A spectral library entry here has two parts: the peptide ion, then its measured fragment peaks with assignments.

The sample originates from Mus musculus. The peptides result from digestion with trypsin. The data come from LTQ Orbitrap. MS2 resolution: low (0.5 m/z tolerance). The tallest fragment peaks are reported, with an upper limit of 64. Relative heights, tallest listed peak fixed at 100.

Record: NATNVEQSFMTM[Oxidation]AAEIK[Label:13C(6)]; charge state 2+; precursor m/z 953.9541
936.30;100
1407.80;91 <y12>
1278.69;76 <y11>
1150.53;74 <y10>
935.38;68
852.18;55
921.93;51
1512.66;51 <b14>
931.86;47
1641.50;41
916.52;40 <y8>
926.96;35
785.55;34 <y7>
1063.68;33 <y9>
712.30;33
912.77;33
941.32;32
1099.25;32
567.49;31
923.10;27
911.56;27
1406.89;24
945.64;24
944.57;24
1494.43;22
757.29;22 <b7>
1441.22;22
827.21;21
1207.51;21
861.37;20 <y15^2+>
890.61;20
1352.68;20 <b12-H2O>
740.50;19 <b7-NH3>
1495.70;19 <b14-NH3>
739.36;19 <b7-H2O>
803.10;18
1755.20;17
1506.50;17
853.18;17
1620.55;16
1122.68;16 <b10>
1141.75;16
871.36;15
1157.33;15
917.47;15 <y8 isotope>
787.31;15
888.27;15
937.00;15
806.47;15
810.51;15
918.96;15
930.41;14
1105.27;14
483.39;14 <b5-NH3>
1142.72;14
813.34;14
395.46;14 <y3>
1090.78;14
870.66;14
1149.61;14
1237.66;14
781.13;14
932.61;14
914.41;14
Match confidence: 98%

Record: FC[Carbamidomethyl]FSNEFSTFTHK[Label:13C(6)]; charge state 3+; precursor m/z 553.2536
675.65;100 <y11^2+ or b11-H2O^2+>
480.31;60
676.37;58
481.27;55
755.93;23 <y12^2+>
602.36;20 <y10^2+>
715.51;20
535.24;19
540.96;17
516.64;16
308.03;15 <b2>
408.34;15
666.98;13 <y11-H2O^2+>
538.51;12 <y4>
544.49;11
409.31;11
726.26;9 <y6>
543.61;8
528.89;8
541.68;7
674.16;7
534.55;7
716.40;6
291.16;6
517.63;6
657.98;6
531.12;6
785.03;6
479.41;5
522.91;5
539.49;5 <y4 isotope>
523.90;5
639.11;5
437.19;4
508.49;4
536.22;4
364.07;4
529.98;4
504.34;4
873.39;4 <y7>
165.16;3
725.58;3
747.52;3
786.28;3
506.49;3
673.20;3
771.78;3
727.34;3 <y6 isotope>
462.35;3
537.46;2
498.38;2
667.99;2
407.52;2
391.28;2 <y3>
524.86;2
520.43;2
501.50;2
649.24;2
512.97;2
655.94;2
531.85;2
533.62;2
290.52;2
461.22;2
Match confidence: 99%

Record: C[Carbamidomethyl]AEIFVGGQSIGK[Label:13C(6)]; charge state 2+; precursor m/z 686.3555
842.92;100
677.19;99 <precursor-H2O^2+>
652.57;87 <y7>
668.46;83
898.52;70 <y9>
905.94;68
899.61;60
667.60;59
361.21;59 <b3>
850.00;55
720.39;55 <b6>
671.70;51
751.49;50 <y8>
621.32;46 <b5>
484.35;42
777.42;41 <b7>
897.89;41
474.36;32 <b4>
595.57;32 <y6>
665.88;28
678.04;27
648.78;25
786.73;24
1219.55;24 <b12>
674.96;23
600.33;22
784.42;22
825.51;21
835.41;19
554.14;19
577.32;19
620.64;19
664.79;18
962.47;18 <b9>
606.65;18 <y12^2+>
596.46;18
1144.78;18
641.77;17
728.35;16
752.71;16
934.60;16
669.35;15
792.77;15
601.19;14
551.05;14
1145.79;14
409.99;14
456.25;14 <b4-H2O>
778.09;13
1140.77;13 <y11>
632.39;13
1011.65;13 <y10>
643.51;12
722.30;12
895.83;11
881.81;11
901.02;11
670.58;11
749.74;11
512.32;11
729.78;11
544.93;11
892.14;11
374.39;11
Match confidence: 99%

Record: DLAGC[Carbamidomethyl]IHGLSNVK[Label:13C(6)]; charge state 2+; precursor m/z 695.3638
638.03;100 <y12^2+>
686.65;87 <precursor-H2O^2+>
581.38;86 <y11^2+>
623.38;85 <y6>
760.54;74 <y7>
545.95;66 <y10^2+>
767.33;40 <b7>
937.44;36 <b9>
453.33;33 <y4>
1237.61;31 <b12>
1090.56;27 <y10>
652.48;25
873.75;24
677.89;21
759.83;21
651.70;19
517.32;18 <b5 or y9^2+>
582.06;18
566.48;15 <y5>
1033.51;15 <y9>
768.36;15 <b7 isotope>
539.44;14
938.59;14 <b9 isotope>
685.65;13
850.23;13
1161.44;13
873.13;13
1238.71;12 <b12 isotope>
595.05;12
678.60;11
739.22;11
624.36;11 <y6 isotope>
787.43;11
1138.54;11 <b11>
761.50;10 <y7 isotope>
824.42;10 <b8>
1091.62;10 <y10 isotope>
499.19;9 <b5-H2O>
742.53;9 <y7-H2O>
580.08;8
636.69;8
619.51;8 <b12^2+>
630.31;8 <b6>
1024.41;8 <b10>
851.74;8
849.32;7
622.54;7
1009.46;7
909.33;7
567.37;6 <y5 isotope>
386.11;6
471.29;6
642.84;6
640.66;5
874.58;5
681.20;5
931.25;5
932.15;5
572.65;5
201.12;5 <a2>
454.35;5 <y4 isotope>
743.56;5 <y7-H2O isotope>
602.34;5 <a6>
1139.29;5
Match confidence: 99%